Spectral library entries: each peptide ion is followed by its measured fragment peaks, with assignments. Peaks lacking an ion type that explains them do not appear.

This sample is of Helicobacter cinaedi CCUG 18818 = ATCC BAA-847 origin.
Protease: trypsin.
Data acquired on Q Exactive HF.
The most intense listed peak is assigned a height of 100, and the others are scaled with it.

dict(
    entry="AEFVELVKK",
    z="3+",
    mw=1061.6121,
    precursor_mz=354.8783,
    peaks={
    102.055: (27, "imm E"),
    120.081: (100, "imm F"),
    129.102: (81, "y1-H2O+"),
    130.087: (21, "y1-NH3+"),
    147.113: (29, "y1+"),
    173.092: (44, "a2+"),
    201.088: (16, "b2+"),
    257.198: (7, "y2-H2O+"),
    275.208: (26, "y2+"),
    342.202: (13, "int VEL"),
    374.277: (12, "y3+"),
    487.361: (13, "y4+"),
    598.398: (14, "y5-H2O+"),
    616.404: (35, "y5+"),
    715.471: (15, "y6+")
}
)
Est. probability: 0.99

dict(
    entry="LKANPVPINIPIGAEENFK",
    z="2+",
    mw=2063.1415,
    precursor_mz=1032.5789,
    peaks={
    129.102: (22, "y1-H2O+"),
    169.134: (9, "int PV-CO"),
    183.150: (6, "int PI-CO"),
    186.088: (5, "int AN"),
    197.129: (5, "int PV"),
    211.144: (4, "int PI"),
    212.103: (4, "int NP"),
    228.134: (6, "int IN"),
    242.187: (10, "b2+"),
    283.140: (9, "int ANP"),
    294.180: (10, "y2+"),
    295.213: (4, "b3-H2O+"),
    311.172: (7, "int NPV"),
    313.224: (5, "b3+"),
    325.186: (14, "int PIN"),
    391.198: (4, "y3-NH3+"),
    408.225: (9, "y3+"),
    427.266: (17, "b4+"),
    438.268: (11, "int PINI"),
    468.247: (5, "int PIGAE"),
    507.290: (5, "b5-NH3+"),
    524.320: (5, "b5+"),
    535.322: (4, "int PINIP"),
    537.266: (8, "y4+"),
    595.393: (11, "a6+"),
    597.289: (5, "int PIGAEE"),
    606.361: (9, "b6-NH3+"),
    623.388: (34, "b6+"),
    634.388: (4, "int PVPINI"),
    666.309: (8, "y5+"),
    721.387: (4, "y13++"),
    737.346: (5, "y6+"),
    794.368: (21, "y7+"),
    947.573: (5, "b9+"),
    986.489: (6, "y9-H2O+"),
    987.478: (10, "y9-NH3+"),
    1004.504: (100, "y9+"),
    1060.656: (12, "b10+"),
    1117.589: (9, "y10+"),
    1231.628: (10, "y11+"),
    1423.770: (4, "y13-H2O+"),
    1424.748: (7, "y13-NH3+"),
    1441.769: (85, "y13+"),
    1637.890: (15, "y15+")
}
)
Est. probability: 0.99

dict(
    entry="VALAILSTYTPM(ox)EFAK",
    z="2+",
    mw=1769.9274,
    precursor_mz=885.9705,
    peaks={
    120.081: (34, "imm F"),
    129.102: (58, "y1-H2O+"),
    130.086: (18, "y1-NH3+"),
    136.076: (36, "imm Y"),
    143.118: (22, "a2+"),
    147.113: (21, "y1+"),
    171.113: (47, "b2+"),
    200.139: (14, "y2-H2O+"),
    201.124: (22, "y2-NH3+"),
    256.165: (35, "int ALA"),
    284.197: (100, "b3+"),
    298.212: (16, "int LAI"),
    327.240: (24, "a4+"),
    355.235: (94, "b4+"),
    365.216: (26, "y3+"),
    369.248: (30, "int ALAI"),
    440.324: (15, "a5+"),
    468.318: (35, "b5+"),
    674.354: (74, "y6-CH4SO+"),
    738.349: (63, "y6+"),
    775.401: (21, "y7-CH4SO+"),
    839.396: (23, "y7+"),
    938.461: (23, "y8-CH4SO+"),
    1002.452: (16, "y8+"),
    1039.509: (16, "y9-CH4SO+"),
    1103.512: (20, "y9+"),
    1126.542: (41, "y10-CH4SO+"),
    1190.539: (33, "y10+"),
    1239.622: (31, "y11-CH4SO+")
}
)
Est. probability: 0.99

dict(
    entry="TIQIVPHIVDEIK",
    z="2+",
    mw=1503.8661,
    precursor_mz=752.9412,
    peaks={
    101.071: (18, "imm Q"),
    110.072: (7, "imm H"),
    129.102: (18, "y1-H2O+"),
    130.086: (12, "y1-NH3+"),
    147.113: (20, "y1+"),
    187.144: (67, "a2+"),
    197.128: (7, "b2-H2O+"),
    214.155: (14, "int IQ-CO"),
    215.139: (24, "b2+"),
    235.119: (22, "int PH"),
    242.150: (24, "int IQ"),
    260.197: (12, "y2+"),
    341.218: (7, "int QIV"),
    343.198: (70, "b3+"),
    348.204: (10, "int PHI"),
    447.272: (9, "int IVPH"),
    456.283: (18, "b4+"),
    475.770: (11, "y8++"),
    504.267: (6, "y4+"),
    562.299: (16, "int PHIVD"),
    603.336: (19, "y5+"),
    637.364: (11, "y11-NH3++"),
    691.341: (25, "int PHIVDE"),
    716.425: (10, "y6+"),
    853.477: (10, "y7+"),
    933.506: (6, "y8-NH3+"),
    950.530: (100, "y8+"),
    1049.600: (24, "y9+"),
    1162.680: (14, "y10+"),
    1245.686: (9, "b11+"),
    1273.720: (10, "y11-NH3+")
}
)
Est. probability: 0.99

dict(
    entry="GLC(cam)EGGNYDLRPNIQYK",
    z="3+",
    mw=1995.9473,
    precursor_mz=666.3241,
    peaks={
    129.103: (35, "y1-H2O+"),
    130.087: (21, "y1-NH3+"),
    133.043: (97, "imm C(cam)"),
    136.076: (34, "imm Y"),
    143.118: (100, "a2+"),
    147.113: (36, "y1+"),
    171.113: (20, "b2+"),
    200.139: (56, "int NI-CO"),
    228.134: (17, "int NI"),
    262.085: (37, "int C(cam)E-CO"),
    290.081: (27, "int C(cam)E"),
    310.176: (54, "y2+"),
    331.143: (20, "b3+"),
    347.101: (10, "int C(cam)EG"),
    420.225: (11, "y3-H2O+"),
    421.210: (13, "y3-NH3+"),
    438.235: (9, "y3+"),
    516.305: (50, "y8++"),
    655.347: (8, "y10++"),
    740.879: (11, "y12++"),
    741.380: (11, "y12++ isotope"),
    760.881: (7, "y13-NH3++"),
    762.415: (22, "y6+"),
    769.392: (74, "y13++"),
    824.906: (14, "y14-H2O++"),
    825.405: (16, "y14-NH3++"),
    833.913: (31, "y14++"),
    905.410: (10, "y15-NH3++"),
    913.933: (16, "y15++"),
    918.508: (8, "y7+"),
    1031.605: (19, "y8+"),
    1146.623: (11, "y9+")
}
)
Est. probability: 0.99

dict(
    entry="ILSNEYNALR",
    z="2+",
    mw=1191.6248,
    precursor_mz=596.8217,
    peaks={
    136.076: (6, "imm Y"),
    157.134: (6, "int AL-CO"),
    158.092: (3, "y1-NH3+"),
    173.128: (2, "int LS-CO"),
    175.119: (16, "y1+"),
    183.113: (2, "int LS-H2O"),
    185.128: (2, "int AL"),
    199.181: (41, "a2+"),
    201.124: (3, "int LS"),
    202.082: (4, "int SN"),
    227.176: (11, "b2+"),
    271.177: (2, "y2-NH3+"),
    288.203: (3, "y2+"),
    331.123: (3, "int SNE"),
    359.241: (4, "y3+"),
    456.259: (3, "y4-NH3+"),
    473.284: (11, "y4+"),
    636.347: (23, "y5+"),
    747.375: (3, "y6-H2O+"),
    765.389: (13, "y6+"),
    862.403: (2, "y7-NH3+"),
    879.431: (17, "y7+"),
    948.454: (4, "y8-H2O+"),
    949.440: (9, "y8-NH3+"),
    966.464: (100, "y8+"),
    1061.547: (2, "y9-H2O+"),
    1062.522: (3, "y9-NH3+"),
    1079.549: (16, "y9+")
}
)
Est. probability: 0.99